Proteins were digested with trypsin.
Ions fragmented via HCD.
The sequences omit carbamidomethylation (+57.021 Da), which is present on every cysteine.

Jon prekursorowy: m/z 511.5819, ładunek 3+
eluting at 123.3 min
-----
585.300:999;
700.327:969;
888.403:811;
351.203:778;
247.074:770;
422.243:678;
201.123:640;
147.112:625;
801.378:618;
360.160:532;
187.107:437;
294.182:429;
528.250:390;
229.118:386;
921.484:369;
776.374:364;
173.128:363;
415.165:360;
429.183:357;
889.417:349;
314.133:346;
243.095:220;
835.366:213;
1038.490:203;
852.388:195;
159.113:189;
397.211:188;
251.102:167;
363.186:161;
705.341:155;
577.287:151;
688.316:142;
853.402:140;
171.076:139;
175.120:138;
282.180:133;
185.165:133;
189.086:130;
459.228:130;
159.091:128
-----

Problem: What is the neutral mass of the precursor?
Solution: Applying (m/z − 1.00728) × 3 yields 1531.724 Da.

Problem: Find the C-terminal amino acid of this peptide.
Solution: Lysine, K.

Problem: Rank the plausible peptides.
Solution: MDLVSVSTDYAGFK
Confidence: 99%

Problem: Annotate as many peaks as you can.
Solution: 147.112: y1 | 294.182: y2 | 351.203: y3 | 422.243: y4 | 585.300: y5 | 700.327: y6 | 801.378: y7 | 888.403: y8 | 247.074: b2 | 360.160: b3 | 459.228: b4 | 528.250: b5-H2O | 159.113: VS-CO internal | 171.076: ST-H2O internal | 187.107: VS internal | 189.086: ST internal | 201.123: DL-CO internal | 229.118: DL internal

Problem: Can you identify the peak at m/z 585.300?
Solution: Identity of m/z 585.300: y5 - the last 5 residues (YAGFK), charge 1+.

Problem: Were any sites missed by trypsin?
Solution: None.

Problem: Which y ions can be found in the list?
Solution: y1, y2, y3, y4, y5, y6, y7 and y8.